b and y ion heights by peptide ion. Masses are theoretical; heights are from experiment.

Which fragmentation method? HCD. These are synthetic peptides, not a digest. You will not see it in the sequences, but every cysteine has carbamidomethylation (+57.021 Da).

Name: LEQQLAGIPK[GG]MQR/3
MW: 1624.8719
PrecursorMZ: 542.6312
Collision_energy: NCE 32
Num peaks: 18
175.119 4 y1
243.134 8 b2
303.178 3 y2
371.193 5 b3
387.208 100 y5++
434.218 10 y3
443.750 2 y6++
499.251 9 b4
612.335 8 b5
676.356 10 y4
683.372 10 b6
740.394 13 b7
773.409 95 y5
853.478 1 b8
886.493 2 y6
943.514 11 y7
1014.551 8 y8
1127.635 4 y9

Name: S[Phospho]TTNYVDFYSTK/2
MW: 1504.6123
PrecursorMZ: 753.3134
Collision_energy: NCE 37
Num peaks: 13
147.113 50 y1
248.160 57 y2
269.053 9 b2
335.193 100 y3
370.101 2 b3
498.256 61 y4
645.324 63 y5
647.207 2 b5
760.351 87 y6
859.420 72 y7
1022.483 42 y8
1136.526 14 y9
1237.573 3 y10

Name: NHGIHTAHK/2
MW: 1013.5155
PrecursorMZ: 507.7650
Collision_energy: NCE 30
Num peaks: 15
147.113 46 y1
252.109 100 b2
284.172 31 y2
309.131 22 b3
355.209 10 y3
422.215 17 b4
434.712 25 b8++
450.744 54 y8++
559.274 10 b5
593.315 31 y5
660.321 12 b6
706.399 10 y6
731.358 17 b7
763.421 100 y7
868.417 10 b8

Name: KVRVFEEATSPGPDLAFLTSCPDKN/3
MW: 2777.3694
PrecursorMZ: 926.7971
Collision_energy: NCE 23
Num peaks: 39
133.061 4 y1
261.156 6 y2
376.183 1 y3
467.719 1 y8++
473.235 19 y4
480.269 4 b8++
530.793 9 b9++
541.253 3 y9++
574.309 23 b10++
622.835 5 b11++
633.266 7 y5
651.346 11 b12++
699.872 1 b13++
720.298 11 y6
739.353 11 y13++
757.386 16 b14++
767.864 2 y14++
813.928 20 b15++
816.390 100 y15++
821.346 23 y7
849.446 33 b16++
859.906 17 y16++
888.494 2 b7
910.430 2 y17++
922.981 22 b17++
934.430 15 y8
959.531 4 b8
979.523 18 b18++
1030.047 9 b19++
1060.579 7 b9
1073.563 5 b20++
1081.498 18 y9
1147.611 28 b10
1152.535 11 y10
1153.578 12 b21++
1259.618 4 b23++
1265.620 3 y11
1301.685 3 b12
1323.665 1 b24++

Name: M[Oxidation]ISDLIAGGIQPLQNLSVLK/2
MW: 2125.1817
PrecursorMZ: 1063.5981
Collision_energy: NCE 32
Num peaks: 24
147.113 10 y1
260.197 15 y2
261.127 42 b2
348.159 15 b3
359.265 8 y3
446.297 20 y4
463.186 89 b4
559.381 8 y5
576.270 65 b5
673.424 19 y6
689.354 21 b6
760.391 13 b7
801.483 17 y7
874.434 11 b9
914.567 7 y8
987.518 5 b10
1011.620 100 y9
1139.678 20 y10
1252.762 11 y11
1309.784 24 y12
1366.805 69 y13
1437.842 99 y14
1550.927 27 y15
1664.010 7 y16

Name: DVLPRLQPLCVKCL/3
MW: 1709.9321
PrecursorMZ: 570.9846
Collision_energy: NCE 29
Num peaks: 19
132.102 3 y1
215.103 45 b2
292.133 14 y2
328.187 7 b3
340.167 2 y5++
411.745 4 b7++
420.228 10 y3
445.235 14 y7++
460.272 3 b8++
519.296 5 y4
581.341 2 b5
643.857 2 y10++
679.327 17 y5
692.384 100 y11++
694.425 1 b6
748.926 63 y12++
792.411 3 y6
822.483 15 b7
889.463 12 y7

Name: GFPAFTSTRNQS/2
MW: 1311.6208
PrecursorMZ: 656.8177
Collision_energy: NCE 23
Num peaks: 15
205.097 2 b2
302.150 3 b3
373.187 4 b4
504.252 2 y4
520.255 5 b5
554.773 100 y10++
604.296 4 b11++
605.300 2 y5
621.303 2 b6
692.332 5 y6
793.380 9 y7
940.448 7 y8
965.484 1 b9
1011.485 3 y9
1108.538 4 y10

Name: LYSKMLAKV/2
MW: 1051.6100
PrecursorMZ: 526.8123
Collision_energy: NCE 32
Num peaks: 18
118.086 9 y1
246.181 26 y2
277.155 29 b2
317.218 14 y3
345.223 2 y6++
364.187 4 b3
388.739 9 y7++
430.302 11 y4
468.273 5 b8++
470.270 30 y8++
492.282 3 b4
561.343 21 y5
623.322 16 b5
736.406 10 b6
776.470 100 y7
807.443 20 b7
935.538 2 b8
939.533 33 y8